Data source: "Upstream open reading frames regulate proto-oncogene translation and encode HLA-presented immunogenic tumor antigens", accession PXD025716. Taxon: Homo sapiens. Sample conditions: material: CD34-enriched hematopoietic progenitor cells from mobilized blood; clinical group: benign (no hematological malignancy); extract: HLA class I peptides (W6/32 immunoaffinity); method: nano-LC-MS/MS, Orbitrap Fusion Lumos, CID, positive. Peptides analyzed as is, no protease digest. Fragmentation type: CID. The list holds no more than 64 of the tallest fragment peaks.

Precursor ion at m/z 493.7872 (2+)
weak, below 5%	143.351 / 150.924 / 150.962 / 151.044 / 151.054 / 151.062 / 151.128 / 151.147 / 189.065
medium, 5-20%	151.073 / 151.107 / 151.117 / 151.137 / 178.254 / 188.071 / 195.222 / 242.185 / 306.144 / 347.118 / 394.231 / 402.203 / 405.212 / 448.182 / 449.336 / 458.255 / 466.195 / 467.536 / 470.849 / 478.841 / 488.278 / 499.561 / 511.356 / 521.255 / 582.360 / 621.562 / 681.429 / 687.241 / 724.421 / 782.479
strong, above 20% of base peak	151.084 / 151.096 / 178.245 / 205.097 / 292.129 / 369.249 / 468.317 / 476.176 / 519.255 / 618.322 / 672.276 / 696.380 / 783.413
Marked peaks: 205.097: y1, 242.185: a3, 306.144: y2, 369.249: b4, 405.212: y3, 468.317: b5, 519.255: y4, 582.360: b6, 618.322: y5, 681.429: b7, 782.479: b8
Peptide: GVLVVNVTW (secure)
Calculated monoisotopic mass: 985.5597 Da
Mass error: +0.2 ppm
Share of listed intensity explained: 38%
Stretches of unproven order: G1-V4